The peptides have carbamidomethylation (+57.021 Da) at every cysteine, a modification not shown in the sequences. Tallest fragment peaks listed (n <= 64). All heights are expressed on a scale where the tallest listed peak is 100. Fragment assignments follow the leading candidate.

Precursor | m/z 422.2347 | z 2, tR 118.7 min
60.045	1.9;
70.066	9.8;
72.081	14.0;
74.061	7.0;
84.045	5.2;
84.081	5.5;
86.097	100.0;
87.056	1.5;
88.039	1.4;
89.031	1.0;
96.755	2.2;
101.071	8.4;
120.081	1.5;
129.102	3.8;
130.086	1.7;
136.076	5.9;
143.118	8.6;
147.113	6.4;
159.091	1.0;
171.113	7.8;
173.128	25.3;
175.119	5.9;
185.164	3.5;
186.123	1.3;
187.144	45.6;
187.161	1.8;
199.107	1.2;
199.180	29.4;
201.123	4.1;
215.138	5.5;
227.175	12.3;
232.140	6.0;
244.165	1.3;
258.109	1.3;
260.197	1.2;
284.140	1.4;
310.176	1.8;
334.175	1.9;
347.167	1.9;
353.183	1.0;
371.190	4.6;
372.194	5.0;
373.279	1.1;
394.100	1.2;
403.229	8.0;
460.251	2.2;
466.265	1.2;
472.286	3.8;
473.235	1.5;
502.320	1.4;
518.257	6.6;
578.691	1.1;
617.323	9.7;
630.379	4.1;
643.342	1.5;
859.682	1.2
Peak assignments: 147.113: y1; 310.176: y2; 473.235: y3; 643.342: y5; 201.123: b2; 129.102: y1-H2O; 130.086: y1-NH3; 60.045: a1; 173.128: a2; 334.175: int GIY; 84.081: imm K-NH3; 86.097: imm L/I; 136.076: imm Y
Top candidate: SLGIYYK, 0.90
Calculated monoisotopic mass: 842.4538 Da
Mass error: +1.2 ppm
Share of listed intensity explained: 40%
Bonds covered: 4 of 6
Neutral mass: 842.455 Da
Order not fixed by the main ion series: S1-L2, G3-I4

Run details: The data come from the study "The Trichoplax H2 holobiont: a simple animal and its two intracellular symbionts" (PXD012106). Sample origin: Trichoplax sp. H2. Sample details: material: whole animals. Proteolysis: trypsin. Instrument and fragmentation method: Q Exactive, HCD.